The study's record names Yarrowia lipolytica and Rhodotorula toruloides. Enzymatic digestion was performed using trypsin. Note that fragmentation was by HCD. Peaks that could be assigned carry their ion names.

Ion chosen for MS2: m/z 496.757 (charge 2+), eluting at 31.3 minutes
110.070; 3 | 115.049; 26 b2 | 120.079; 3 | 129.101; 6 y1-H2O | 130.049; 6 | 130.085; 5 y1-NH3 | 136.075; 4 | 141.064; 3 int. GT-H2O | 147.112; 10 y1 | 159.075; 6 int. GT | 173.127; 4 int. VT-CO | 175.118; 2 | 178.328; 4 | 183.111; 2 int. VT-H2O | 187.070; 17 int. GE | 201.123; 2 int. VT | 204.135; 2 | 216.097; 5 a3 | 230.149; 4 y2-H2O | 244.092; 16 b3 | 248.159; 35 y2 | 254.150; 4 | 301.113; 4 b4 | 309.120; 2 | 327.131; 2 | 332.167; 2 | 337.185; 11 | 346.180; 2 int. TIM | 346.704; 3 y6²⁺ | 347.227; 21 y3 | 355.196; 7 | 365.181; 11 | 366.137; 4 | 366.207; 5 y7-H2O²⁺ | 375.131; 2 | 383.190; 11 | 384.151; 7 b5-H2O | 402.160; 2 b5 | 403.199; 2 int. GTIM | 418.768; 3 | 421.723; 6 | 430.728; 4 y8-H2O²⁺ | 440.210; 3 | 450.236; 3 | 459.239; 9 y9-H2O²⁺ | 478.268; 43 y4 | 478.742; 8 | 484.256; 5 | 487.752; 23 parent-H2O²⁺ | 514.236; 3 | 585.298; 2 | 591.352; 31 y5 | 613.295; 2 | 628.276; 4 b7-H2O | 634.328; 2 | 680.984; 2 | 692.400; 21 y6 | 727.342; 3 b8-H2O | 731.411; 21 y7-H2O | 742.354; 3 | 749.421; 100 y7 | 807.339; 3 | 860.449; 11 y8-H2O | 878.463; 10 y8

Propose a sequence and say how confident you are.
GGEGTIMVTK
Estimated confidence: 99%

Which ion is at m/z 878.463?
m/z 878.463 is y8: the last 8 residues (EGTIMVTK), charge 1+.